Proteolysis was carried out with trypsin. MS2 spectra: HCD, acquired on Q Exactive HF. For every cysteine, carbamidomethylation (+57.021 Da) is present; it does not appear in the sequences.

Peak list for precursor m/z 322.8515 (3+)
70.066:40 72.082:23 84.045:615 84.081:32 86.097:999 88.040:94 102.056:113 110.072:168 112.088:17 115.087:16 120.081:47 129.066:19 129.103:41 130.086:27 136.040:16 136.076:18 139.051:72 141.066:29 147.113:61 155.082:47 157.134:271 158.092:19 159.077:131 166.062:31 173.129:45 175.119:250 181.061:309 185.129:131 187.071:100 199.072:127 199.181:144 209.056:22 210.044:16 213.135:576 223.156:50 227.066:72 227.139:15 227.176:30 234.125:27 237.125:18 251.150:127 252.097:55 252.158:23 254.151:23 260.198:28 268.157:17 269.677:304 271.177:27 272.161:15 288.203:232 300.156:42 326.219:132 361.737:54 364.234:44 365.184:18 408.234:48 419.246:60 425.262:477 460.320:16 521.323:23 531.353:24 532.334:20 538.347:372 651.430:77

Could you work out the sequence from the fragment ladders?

Taking the precursor at m/z 322.8515 with its charge of 3+, we get a neutral mass of 965.533 Da.

The y ladder begins at 19.018 (water plus a proton) and is read from the C-terminus:
y1 175.119: +156.101 = R
y2 288.203: +113.084 = L/I
y3 425.262: +137.059 = H
y4 538.347: +113.085 = L/I
y5 651.430: +113.083 = L/I
MH+ exceeds the last y ion by 315.11, corresponding to maybe E + W; order not shown

These singly charged ions give only part of the sequence: [gap 315.11]LLHLR. Read L as L or I.

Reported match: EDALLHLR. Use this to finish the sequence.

315.11 = EDA (calculated 315.107)
Whole peptide: calculated 965.529 Da, measured 965.533.

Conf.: 99%
Assigned peaks: 175.119 is y1 | 288.203 is y2 | 425.262 is y3 | 213.135 is y3^2 | 538.347 is y4 | 269.677 is y4^2 | 651.430 is y5 | 326.219 is y5^2 | 361.737 is y6^2 | 419.246 is y7^2 | 158.092 is y1-NH3 | 271.177 is y2-NH3 | 408.234 is y3-NH3 | 521.323 is y4-NH3 | 227.066 is b2-H2O | 102.056 is a1 | 157.134 is int. AL-CO | 159.077 is int. DA-CO | 185.129 is int. AL | 187.071 is int. DA | 199.181 is int. LL-CO | 223.156 is int. LH-CO | 227.176 is int. LL | 251.150 is int. LH | 300.156 is int. DAL | 364.234 is int. LLH | 84.045 is E-H2O immonium | 86.097 is L/I immonium | 88.040 is D immonium | 110.072 is H immonium | 112.088 is R-NH3 immonium